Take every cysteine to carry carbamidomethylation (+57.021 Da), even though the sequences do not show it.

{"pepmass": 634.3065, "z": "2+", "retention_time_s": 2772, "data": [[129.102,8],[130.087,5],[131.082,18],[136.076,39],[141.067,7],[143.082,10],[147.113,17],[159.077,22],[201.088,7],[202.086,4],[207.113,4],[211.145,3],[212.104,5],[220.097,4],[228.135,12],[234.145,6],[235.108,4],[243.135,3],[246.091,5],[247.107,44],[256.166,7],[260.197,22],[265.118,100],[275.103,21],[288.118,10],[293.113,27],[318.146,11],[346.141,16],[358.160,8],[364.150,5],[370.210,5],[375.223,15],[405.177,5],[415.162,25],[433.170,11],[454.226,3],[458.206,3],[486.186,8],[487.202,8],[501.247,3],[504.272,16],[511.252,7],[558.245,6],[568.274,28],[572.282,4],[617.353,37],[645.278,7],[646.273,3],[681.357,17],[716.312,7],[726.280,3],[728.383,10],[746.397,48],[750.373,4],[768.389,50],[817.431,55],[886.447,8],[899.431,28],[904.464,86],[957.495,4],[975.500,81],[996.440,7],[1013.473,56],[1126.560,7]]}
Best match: EYASAELEDLK
Confidence: 0.99
Modified residues: none; Elemental formula: C55H86N12O22; Theoretical neutral mass: 1266.5980 Da; Error: +0.4 ppm; Intensity explained: 64%; Bond coverage: 9 of 10; Protein's organism: Aspergillus oryzae
Ions assigned:
147.113 y1
260.197 y2
375.223 y3
504.272 y4
617.353 y5
746.397 y6
817.431 y7
904.464 y8
975.500 y9
293.113 b2
364.150 b3
129.102 y1-H2O
130.087 y1-NH3
728.383 y6-H2O
886.447 y8-H2O
957.495 y9-H2O
275.103 b2-H2O
346.141 b3-H2O
433.170 b4-H2O
265.118 a2
131.082 internal AS-CO
141.067 internal AS-H2O
159.077 internal AS
201.088 internal AE
207.113 internal YA-CO
235.108 internal YA
243.135 internal EL
288.118 internal SAE
358.160 internal LED
487.202 internal ELED
136.076 imm(Y)
Likely also present: AAINMSLGGGYSK (2+), giving b2 143.082, y2 234.145, b3 256.166, b4 370.210, b5 501.247, y5 511.252, y6 568.274, y7 681.357, y8 768.389, y9 899.431, y10 1013.473, y11 1126.560

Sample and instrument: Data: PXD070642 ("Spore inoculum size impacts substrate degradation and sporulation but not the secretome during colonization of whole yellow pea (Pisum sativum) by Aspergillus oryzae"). The study's record names Lathyrus oleraceus and Aspergillus oryzae RIB40. Sample details: material: aqueous extract of colonized pea; time: 7 days; medium: whole yellow pea (solid-state fermentation). Proteins were digested with trypsin. For these measurements the instrument was Orbitrap Exploris 480.